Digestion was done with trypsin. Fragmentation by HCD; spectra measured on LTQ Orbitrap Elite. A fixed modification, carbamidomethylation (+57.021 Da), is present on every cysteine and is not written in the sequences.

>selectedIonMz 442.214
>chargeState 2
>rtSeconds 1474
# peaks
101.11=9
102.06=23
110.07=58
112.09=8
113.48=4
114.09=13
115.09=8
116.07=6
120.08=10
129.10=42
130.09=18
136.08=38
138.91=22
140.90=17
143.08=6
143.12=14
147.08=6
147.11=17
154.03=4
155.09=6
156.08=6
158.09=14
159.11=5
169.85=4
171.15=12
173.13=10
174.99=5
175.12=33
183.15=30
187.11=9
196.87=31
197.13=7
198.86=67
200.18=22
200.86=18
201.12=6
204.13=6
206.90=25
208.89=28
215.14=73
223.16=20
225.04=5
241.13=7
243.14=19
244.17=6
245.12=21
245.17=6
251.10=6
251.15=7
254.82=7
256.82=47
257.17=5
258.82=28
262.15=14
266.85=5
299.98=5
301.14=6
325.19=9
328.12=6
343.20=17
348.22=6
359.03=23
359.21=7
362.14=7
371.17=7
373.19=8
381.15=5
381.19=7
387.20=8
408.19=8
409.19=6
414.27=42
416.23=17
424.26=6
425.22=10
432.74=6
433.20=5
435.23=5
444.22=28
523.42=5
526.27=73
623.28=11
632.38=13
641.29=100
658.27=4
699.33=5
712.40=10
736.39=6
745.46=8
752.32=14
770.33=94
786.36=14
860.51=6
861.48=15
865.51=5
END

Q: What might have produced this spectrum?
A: IEDTYSR
Est. probability: 0.99

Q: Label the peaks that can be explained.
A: immonium E = 102.06, immonium R-NH3 = 112.09, immonium Y = 136.08, y1-NH3 = 158.09, y1 = 175.12, a2 = 215.14, b2 = 243.14, y2-NH3 = 245.12, y2 = 262.15, y3-NH3 = 408.19, y3 = 425.22, y4 = 526.27, y5-H2O = 623.28, y5 = 641.29, y6-H2O = 752.32, y6 = 770.33

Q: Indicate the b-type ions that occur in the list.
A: b2.

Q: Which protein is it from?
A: Protein FMP32, mitochondrial (CAALFM_C102500WA, Q5AIB4), residues 160 to 166.

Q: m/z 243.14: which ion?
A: The peak at m/z 243.14 is assigned to b2, which represents the first 2 residues (IE), charge 1+.